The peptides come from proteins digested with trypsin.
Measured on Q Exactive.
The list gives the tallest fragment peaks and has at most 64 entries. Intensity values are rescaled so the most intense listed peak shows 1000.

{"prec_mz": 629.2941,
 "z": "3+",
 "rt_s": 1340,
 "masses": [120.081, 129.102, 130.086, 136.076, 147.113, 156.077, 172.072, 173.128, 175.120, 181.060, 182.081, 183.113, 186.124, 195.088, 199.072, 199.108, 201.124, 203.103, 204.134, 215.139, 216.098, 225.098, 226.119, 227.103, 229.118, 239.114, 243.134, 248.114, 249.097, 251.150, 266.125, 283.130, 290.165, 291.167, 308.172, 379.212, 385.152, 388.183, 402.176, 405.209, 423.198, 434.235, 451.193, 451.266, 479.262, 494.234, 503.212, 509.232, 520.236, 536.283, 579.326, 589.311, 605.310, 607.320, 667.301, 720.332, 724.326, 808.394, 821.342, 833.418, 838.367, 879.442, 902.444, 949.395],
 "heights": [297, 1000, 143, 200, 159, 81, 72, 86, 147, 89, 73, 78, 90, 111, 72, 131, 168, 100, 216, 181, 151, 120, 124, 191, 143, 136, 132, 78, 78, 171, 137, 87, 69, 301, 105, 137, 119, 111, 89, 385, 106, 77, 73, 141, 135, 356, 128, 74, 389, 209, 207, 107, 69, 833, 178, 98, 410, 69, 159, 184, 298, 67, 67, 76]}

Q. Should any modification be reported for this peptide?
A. No, nothing to report.

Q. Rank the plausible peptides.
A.
#1 IDLHGAPESQNGFDNSGK | 99%

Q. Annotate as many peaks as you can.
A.
imm(F)	120.081
y1-H2O	129.102
y1-NH3	130.086
y1	147.113
internal NG	172.072
y2-H2O	186.124
internal HG	195.088
internal PE-CO	199.108
a2	201.124
y2	204.134
internal SQ	216.098
internal GAP	226.119
internal PE	227.103
b2	229.118
internal LH	251.150
internal HGA	266.125
y3	291.167
internal LHG	308.172
y4-NH3	388.183
y4	405.209
internal DLHG	423.198
a4	451.266
b4	479.262
y5-NH3	503.212
y5	520.236
b5	536.283
a6	579.326
b6-H2O	589.311
b6	607.320
y6	667.301
y7	724.326
y8-NH3	821.342
b8	833.418
y8	838.367
b9-H2O	902.444
y9-NH3	949.395

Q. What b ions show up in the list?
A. b2, b4, b5, b6 and b8.

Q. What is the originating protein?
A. glucan 1,3-beta-glucosidase (AA0117_g8898, A0A177DD91, Alternaria alternata), residues 145 to 162.

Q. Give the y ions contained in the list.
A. y1, y2, y3, y4, y5, y6, y7 and y8.